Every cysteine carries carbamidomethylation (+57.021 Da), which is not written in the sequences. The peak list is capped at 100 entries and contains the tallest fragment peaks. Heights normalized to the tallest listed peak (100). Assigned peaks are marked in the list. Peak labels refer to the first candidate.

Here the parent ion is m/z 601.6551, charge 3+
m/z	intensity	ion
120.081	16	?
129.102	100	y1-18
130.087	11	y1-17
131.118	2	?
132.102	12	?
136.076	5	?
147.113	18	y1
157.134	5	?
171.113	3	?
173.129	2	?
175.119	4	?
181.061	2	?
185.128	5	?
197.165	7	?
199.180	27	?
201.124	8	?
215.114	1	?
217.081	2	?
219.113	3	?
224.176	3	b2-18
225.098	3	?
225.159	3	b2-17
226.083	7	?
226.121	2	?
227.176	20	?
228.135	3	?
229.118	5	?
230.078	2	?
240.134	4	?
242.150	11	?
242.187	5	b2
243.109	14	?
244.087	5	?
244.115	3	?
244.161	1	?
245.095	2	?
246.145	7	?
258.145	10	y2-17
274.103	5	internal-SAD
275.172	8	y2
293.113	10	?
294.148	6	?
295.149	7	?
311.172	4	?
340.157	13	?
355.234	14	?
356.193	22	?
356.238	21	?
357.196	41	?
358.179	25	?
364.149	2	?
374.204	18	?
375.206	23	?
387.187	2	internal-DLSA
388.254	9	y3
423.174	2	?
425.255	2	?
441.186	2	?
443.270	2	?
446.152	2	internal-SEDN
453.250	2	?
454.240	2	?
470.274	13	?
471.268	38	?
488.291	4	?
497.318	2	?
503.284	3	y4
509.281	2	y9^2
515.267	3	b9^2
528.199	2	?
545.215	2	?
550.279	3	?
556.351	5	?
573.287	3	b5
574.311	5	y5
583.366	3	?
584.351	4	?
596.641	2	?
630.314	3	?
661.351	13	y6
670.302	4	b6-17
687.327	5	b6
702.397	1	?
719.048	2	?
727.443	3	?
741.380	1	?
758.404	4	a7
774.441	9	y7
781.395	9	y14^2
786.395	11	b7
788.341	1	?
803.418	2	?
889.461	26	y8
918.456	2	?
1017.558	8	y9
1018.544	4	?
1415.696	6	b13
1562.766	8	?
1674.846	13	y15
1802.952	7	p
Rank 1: KLSEDNVKDLSADLQK (prob. 0.99)
PTMs: none
Molecular formula: C76H131N21O29
Monoisotopic mass: 1801.9422 Da
Explained intensity: 37%
Protein match: Ribosome-recycling factor, chloroplastic (LOC100834081, I1GT88)
Position in protein: 228-243
Species: Brachypodium distachyon
Neutral mass: 1801.943 Da
Order not shown by the fragments: S3-D5

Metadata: Source species: Brachypodium distachyon. Co-IP eluates run briefly on 12.5% SDS-PAGE, excised as single band, reduced, alkylated, in-gel trypsin digested; nanoLC on C18 PepMap 25 cm, 30 min gradient; Q Exactive HF-X top-15 DDA with HCD. Recorded for this sample: material: leaf; health: healthy; extract: co-immunoprecipitation eluate, in-gel trypsin digest. For digestion, trypsin was used. Fragment peaks have been charge-reduced to 1+ wherever their charge could be determined.